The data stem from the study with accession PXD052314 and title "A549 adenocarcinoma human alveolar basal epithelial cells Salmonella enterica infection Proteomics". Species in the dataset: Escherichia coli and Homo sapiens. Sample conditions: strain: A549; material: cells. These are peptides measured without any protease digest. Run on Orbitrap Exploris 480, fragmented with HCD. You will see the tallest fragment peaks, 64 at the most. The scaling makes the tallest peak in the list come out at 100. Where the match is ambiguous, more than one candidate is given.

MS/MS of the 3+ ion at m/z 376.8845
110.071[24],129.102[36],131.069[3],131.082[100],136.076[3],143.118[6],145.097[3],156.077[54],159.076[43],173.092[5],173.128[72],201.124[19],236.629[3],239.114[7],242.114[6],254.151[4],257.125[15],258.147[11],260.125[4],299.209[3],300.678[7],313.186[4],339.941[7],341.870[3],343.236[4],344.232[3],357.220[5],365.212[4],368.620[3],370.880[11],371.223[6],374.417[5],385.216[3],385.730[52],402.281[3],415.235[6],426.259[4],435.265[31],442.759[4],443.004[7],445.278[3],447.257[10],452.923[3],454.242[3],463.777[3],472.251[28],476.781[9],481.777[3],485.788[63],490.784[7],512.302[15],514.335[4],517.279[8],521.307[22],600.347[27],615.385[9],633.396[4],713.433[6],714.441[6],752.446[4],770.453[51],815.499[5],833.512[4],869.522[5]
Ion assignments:
131.082	a2
173.128	TV-CO internal
485.788	y9++
156.077	y1
385.730	y7++
770.453	y7
159.076	b2
435.265	y8++
472.251	y4
600.347	y5
110.071	immonium H
521.307	y10++
201.124	TV internal
257.125	y2
512.302	y10-H2O++
370.880	precursor-H2O+++
258.147	TVG internal
476.781	y9-H2O++
300.678	y5++
239.114	y2-H2O
713.433	y6
242.114	b3-H2O
173.092	AT internal
357.220	y6++
869.522	y8
260.125	b3
752.446	y7-H2O
426.259	y8-H2O++
344.232	KSK internal
454.242	y4-H2O
385.216	y3
299.209	GLK internal
145.097	AT-CO internal
445.278	KSKT internal
236.629	y4++
Hits:
1. SATVGLKSKTH (very high)
PTMs: none | Precursor mass error: +1.6 ppm | Share of listed intensity explained: 81% | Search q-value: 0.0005 | Species: Homo sapiens | Precursor neutral mass: 1127.632 Da | Stretches of unproven order: none